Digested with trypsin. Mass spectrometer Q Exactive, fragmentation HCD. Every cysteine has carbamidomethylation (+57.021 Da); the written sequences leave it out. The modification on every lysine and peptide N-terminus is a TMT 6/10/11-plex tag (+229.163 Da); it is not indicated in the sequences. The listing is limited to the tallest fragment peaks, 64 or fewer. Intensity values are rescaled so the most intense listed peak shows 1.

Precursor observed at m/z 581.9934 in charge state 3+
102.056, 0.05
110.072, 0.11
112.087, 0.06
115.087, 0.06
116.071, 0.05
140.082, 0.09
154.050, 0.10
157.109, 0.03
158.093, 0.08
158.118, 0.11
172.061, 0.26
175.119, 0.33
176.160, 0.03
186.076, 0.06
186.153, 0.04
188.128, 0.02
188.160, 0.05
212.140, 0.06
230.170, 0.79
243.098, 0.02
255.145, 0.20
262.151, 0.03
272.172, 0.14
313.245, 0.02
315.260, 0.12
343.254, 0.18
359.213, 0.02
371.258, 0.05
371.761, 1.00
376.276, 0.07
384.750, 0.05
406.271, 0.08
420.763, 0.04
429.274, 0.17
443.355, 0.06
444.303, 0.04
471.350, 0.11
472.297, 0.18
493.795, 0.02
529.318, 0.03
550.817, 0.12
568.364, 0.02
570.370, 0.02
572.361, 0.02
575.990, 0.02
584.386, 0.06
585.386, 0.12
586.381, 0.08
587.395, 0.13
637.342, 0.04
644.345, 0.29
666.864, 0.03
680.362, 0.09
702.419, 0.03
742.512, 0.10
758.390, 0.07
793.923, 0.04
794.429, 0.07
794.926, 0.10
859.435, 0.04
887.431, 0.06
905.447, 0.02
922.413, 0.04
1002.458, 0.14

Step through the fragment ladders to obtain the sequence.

The precursor's neutral mass is 1742.958 Da, given m/z 581.9934 and charge 3+.

y series (read from the C-terminus; start 19.018, water plus a proton):
y1 175.119: +156.101 = R
y2 272.172: +97.053 = P
y4 742.512: +470.340 = a gap (could be K(+229.16) + L/I, in either order)
Between the last y ion and the whole peptide (MH+): 1001.45 = residues left unassigned

b series read N-terminus first; origin at a proton (1.007):
b1 343.254: +342.247 = L/I with the terminal +229.16
b2 472.297: +129.043 = E
b3 529.318: +57.021 = G
b4 644.345: +115.027 = D
b5 758.390: +114.045 = N
b6 887.431: +129.041 = E
b7 1002.458: +115.027 = tentatively D

So far the sequence reads LEGDNE<115.027><470.340>PR, with masses in place of the unread parts. Each L may be isoleucine.

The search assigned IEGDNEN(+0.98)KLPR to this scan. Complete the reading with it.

115.027 Da is N(+0.98), whose residues add up to 115.027.
470.340 Da is K(+229.16)L, whose residues add up to 470.342.
Calculated mass 1742.957 Da; observed 1742.958 Da.

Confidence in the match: 99%
Fragment annotation:
371.761,y4++
230.170,cleaved tag
175.119,y1
644.345,b4
255.145,y2-NH3
472.297,b2
343.254,b1
429.274,y5++
272.172,y2
1002.458,b7
315.260,a1
550.817,y7++
471.350,int KL
742.512,y4
680.362,b8++
158.093,y1-NH3
586.381,int N(+0.98)KL
758.390,b5
443.355,int KL-CO
887.431,b6
112.087,immonium R-NH3
102.056,immonium E
444.303,a2
420.763,y5-NH3++
859.435,a6
157.109,y1-H2O
529.318,b3
575.990,parent-H2O+++
493.795,y6++